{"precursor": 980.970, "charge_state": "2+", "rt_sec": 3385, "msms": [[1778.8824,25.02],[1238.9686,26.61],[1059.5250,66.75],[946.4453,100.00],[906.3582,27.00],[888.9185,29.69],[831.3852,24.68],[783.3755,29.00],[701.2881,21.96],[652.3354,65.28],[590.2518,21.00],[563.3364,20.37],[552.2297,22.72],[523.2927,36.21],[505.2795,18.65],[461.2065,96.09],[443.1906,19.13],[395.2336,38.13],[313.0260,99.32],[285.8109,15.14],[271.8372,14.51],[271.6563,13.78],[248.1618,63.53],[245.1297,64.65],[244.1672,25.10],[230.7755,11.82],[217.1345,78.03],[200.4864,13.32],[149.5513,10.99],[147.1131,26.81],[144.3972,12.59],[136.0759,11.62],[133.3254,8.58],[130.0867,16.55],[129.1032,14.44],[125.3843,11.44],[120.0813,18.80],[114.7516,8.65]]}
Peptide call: LAPFTDEQLYMEQFTK
Estimated probability: 99%
Formula: C90H133N19O28S
Taxon: Homo sapiens
Neutral mass: 1959.925 Da
Order not shown by the fragments: L1-A2, P3-Q8
Peak annotations:
imm. F	120.0813
y(1)-H2O	129.1032
y(1)-NH3	130.0867
imm. Y	136.0759
y(1)	147.1131
PF-CO internal	217.1345
PF internal	245.1297
y(2)	248.1618
y(3)	395.2336
PFTD internal	461.2065
y(4)-H2O	505.2795
y(4)	523.2927
PFTDE internal	590.2518
y(5)	652.3354
y(6)	783.3755
y(13)-H2O^2	831.3852
y(14)^2	888.9185
y(7)	946.4453
y(8)	1059.5250

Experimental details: The sample is from Homo sapiens. These are HCD spectra.